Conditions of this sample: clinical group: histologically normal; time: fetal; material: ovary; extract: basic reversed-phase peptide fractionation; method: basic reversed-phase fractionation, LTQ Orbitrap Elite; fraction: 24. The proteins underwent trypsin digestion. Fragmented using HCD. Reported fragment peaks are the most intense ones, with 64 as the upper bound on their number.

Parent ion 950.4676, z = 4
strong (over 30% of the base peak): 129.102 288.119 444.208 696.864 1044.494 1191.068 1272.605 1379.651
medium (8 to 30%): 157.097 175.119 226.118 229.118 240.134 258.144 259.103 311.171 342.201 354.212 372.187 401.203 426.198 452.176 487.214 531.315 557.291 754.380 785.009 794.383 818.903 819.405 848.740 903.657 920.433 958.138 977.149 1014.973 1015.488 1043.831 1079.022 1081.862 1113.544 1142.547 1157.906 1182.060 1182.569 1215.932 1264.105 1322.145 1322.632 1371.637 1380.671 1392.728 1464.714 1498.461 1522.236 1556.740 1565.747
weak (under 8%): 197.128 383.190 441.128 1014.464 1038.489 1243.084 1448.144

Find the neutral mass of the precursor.
The m/z less the proton mass (1.00728), all multiplied by 4, is 3797.841 Da.

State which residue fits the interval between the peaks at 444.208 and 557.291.
Taking the difference yields 113.083, in agreement with leucine or isoleucine (L/I), residue mass 113.084.

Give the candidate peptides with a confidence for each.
{"[Carbamyl]-ITADLLSNGIDVYPQKEFDEDSEDRLVNEKFR": "99%"}

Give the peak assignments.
[(175.119, "y1"), (531.315, "y8++"), (1392.728, "y11"), (696.864, "y11++"), (754.380, "y12++"), (818.903, "y13++"), (1014.464, "y16++"), (1142.547, "y18++"), (1191.068, "y19++"), (794.383, "y19+++"), (1272.605, "y20++"), (848.740, "y20+++"), (1322.145, "y21++"), (1379.651, "y22++"), (1464.714, "y24++"), (1043.831, "y26+++"), (157.097, "b1"), (258.144, "b2"), (444.208, "b4"), (557.291, "b5"), (1182.060, "y19-H2O++"), (1182.569, "y19-NH3++"), (1264.105, "y20-NH3++"), (1556.740, "y26-NH3++"), (240.134, "b2-H2O"), (311.171, "b3-H2O"), (426.198, "b4-H2O"), (129.102, "a1"), (226.118, "int(PQ)"), (229.118, "int(DL)"), (259.103, "int(SNG)"), (288.119, "int(TAD)"), (342.201, "int(DLL)"), (354.212, "int(PQK)"), (372.187, "int(NEK)"), (401.203, "int(TADL)"), (819.405, "y13++ isotope"), (1014.973, "y16++ isotope")]

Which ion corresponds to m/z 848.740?
m/z 848.740 represents y20+++, namely the last 20 residues (YPQKEFDEDSEDRLVNEKFR), charge 3+.

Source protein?
Septin-9 (SEPTIN9, Q9UHD8), residues 461 to 492.

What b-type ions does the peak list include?
b1, b2, b4 and b5.